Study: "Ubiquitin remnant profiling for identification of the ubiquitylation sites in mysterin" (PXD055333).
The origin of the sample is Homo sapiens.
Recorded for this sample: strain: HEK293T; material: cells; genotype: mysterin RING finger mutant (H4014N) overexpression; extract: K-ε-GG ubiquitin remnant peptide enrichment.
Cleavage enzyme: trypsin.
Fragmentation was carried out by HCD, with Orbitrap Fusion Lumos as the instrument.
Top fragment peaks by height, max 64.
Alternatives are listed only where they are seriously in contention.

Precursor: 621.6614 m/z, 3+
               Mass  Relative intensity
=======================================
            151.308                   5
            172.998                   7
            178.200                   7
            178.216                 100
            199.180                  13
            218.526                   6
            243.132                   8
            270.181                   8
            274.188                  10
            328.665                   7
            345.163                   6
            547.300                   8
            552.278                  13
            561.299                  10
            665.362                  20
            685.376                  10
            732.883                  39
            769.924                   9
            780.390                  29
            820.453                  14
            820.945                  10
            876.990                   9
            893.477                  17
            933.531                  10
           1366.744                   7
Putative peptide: VGLEPK[GG]TMIDLTEFR
Reliability: 90%
Monoisotopic mass: 1861.9608 Da
Precursor mass error: +0.9 ppm
Matched intensity: 36%
Backbone bonds with an ion: 6 of 14
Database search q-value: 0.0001
Source protein: Centrosomal protein of 290 kDa (CEP290, O15078)
Protein positions: 507-521
Neutral mass: 1861.962 Da
Residues whose order the peaks leave open: V1-L3, P5-M8, T12-R15
Peaks accounted for: y4 (552.278), y5 (665.362), y6 (780.390), y7 (893.477), y11++ (732.883), b3 (270.181), int. PK[GG]TMI (685.376)